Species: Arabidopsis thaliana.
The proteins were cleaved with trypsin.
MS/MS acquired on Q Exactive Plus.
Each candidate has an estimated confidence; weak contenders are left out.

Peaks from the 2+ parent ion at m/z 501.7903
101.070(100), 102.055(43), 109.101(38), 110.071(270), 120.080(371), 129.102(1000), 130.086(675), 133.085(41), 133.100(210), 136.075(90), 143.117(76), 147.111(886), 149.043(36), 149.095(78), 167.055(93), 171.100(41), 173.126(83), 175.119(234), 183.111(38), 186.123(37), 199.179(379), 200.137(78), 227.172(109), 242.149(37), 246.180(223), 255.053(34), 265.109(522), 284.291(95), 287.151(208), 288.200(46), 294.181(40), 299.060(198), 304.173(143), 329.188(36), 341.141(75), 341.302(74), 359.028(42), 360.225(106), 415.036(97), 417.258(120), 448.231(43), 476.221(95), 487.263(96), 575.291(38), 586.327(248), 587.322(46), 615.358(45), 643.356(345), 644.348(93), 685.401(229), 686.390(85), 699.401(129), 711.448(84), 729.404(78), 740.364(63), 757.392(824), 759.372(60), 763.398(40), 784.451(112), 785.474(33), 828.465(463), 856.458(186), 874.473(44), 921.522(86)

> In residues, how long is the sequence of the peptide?
8 residues.

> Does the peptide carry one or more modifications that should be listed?
No, nothing to report.

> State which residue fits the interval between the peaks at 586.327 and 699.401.
For a gap of 113.074, the match is leucine or isoleucine (L/I), with residue mass 113.084.

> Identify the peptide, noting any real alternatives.
1) FRLPENVK: 0.99

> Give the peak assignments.
y1 (147.111) | y2 (246.180) | y3 (360.225) | y5 (586.327) | y6 (699.401) | b2 (304.173) | b3 (417.258) | b5 (643.356) | b6 (757.392) | b7 (856.458) | y1-H2O (129.102) | y1-NH3 (130.086) | b2-NH3 (287.151) | b6-NH3 (740.364) | a5 (615.358) | a6 (729.404) | a7 (828.465) | internal PEN (341.141) | imm(E) (102.055) | imm(F) (120.080)

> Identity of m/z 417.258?
The identity of the m/z 417.258 peak is b3: the first 3 residues (FRL), charge 1+.